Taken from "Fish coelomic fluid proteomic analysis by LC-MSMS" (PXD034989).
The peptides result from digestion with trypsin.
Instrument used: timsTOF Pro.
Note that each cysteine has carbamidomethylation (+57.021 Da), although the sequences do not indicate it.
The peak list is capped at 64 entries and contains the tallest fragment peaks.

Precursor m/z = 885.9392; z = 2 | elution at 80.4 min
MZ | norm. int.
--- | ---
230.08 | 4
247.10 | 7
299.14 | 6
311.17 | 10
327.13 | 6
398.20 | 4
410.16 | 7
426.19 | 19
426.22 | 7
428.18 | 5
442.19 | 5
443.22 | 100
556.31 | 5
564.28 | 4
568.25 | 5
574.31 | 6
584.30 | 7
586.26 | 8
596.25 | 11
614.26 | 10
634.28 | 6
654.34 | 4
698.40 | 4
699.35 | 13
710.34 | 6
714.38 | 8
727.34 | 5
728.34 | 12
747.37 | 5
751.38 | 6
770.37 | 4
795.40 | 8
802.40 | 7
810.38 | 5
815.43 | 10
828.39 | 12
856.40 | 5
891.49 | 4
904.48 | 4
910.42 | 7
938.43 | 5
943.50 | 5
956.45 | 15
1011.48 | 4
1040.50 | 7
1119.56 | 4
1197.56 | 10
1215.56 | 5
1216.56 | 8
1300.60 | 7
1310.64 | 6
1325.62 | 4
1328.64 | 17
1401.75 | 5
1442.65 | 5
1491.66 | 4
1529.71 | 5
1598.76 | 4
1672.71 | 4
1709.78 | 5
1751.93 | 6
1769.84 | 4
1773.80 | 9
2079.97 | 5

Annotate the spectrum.
247.10: y2
443.22: y4
556.31: y5
714.38: y7
815.43: y8
943.50: y9
327.13: b2
428.18: b3
614.26: b4
727.34: b5
828.39: b6
956.45: b7
1215.56: b10
1328.64: b11
230.08: y2-NH3
426.19: y4-NH3
410.16: b3-H2O
596.25: b4-H2O
810.38: b6-H2O
938.43: b7-H2O
1197.56: b10-H2O
1310.64: b11-H2O
299.14: a2
586.26: a4
699.35: a5
311.17: internal-PVN
564.28: internal-YTWI

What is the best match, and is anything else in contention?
{"YYTWITQTTGIPVNN": "99%"}

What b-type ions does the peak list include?
b2, b3, b4, b5, b6, b7, b10 and b11.

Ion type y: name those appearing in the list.
y2, y4, y5, y7, y8 and y9.